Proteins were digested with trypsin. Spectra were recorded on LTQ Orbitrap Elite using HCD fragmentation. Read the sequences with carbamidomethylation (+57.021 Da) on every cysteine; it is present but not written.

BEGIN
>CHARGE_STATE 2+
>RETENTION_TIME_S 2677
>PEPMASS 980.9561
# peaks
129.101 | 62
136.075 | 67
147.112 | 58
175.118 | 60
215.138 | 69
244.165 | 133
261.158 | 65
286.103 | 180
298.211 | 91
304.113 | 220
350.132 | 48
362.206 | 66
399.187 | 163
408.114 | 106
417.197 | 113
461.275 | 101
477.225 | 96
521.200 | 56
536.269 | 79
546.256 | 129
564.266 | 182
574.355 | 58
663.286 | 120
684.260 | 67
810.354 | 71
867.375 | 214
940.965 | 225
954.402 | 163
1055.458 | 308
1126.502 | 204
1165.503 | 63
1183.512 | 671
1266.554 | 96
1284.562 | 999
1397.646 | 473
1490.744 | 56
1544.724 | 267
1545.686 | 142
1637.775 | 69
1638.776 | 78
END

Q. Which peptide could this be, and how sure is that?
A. SDTLFITGATSGFGEACAR, probability 0.99

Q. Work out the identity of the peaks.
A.
175.118: y1
215.138: internal TL
261.158: internal LF
286.103: b3-H2O
304.113: b3
362.206: internal TLF
399.187: b4-H2O
417.197: b4
477.225: y4
536.269: a5
546.256: b5-H2O
564.266: b5
663.286: y6
810.354: y7
867.375: y8
954.402: y9
1055.458: y10
1126.502: y11
1165.503: y12-H2O
1183.512: y12
1266.554: y13-H2O
1284.562: y13
1397.646: y14
1544.724: y15

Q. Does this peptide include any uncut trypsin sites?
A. The peptide contains none.

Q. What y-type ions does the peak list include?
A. y1, y4, y6, y7, y8, y9, y10, y11, y12, y13, y14 and y15.

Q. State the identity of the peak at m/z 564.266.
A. m/z 564.266: b5, the first 5 residues (SDTLF), charge 1+.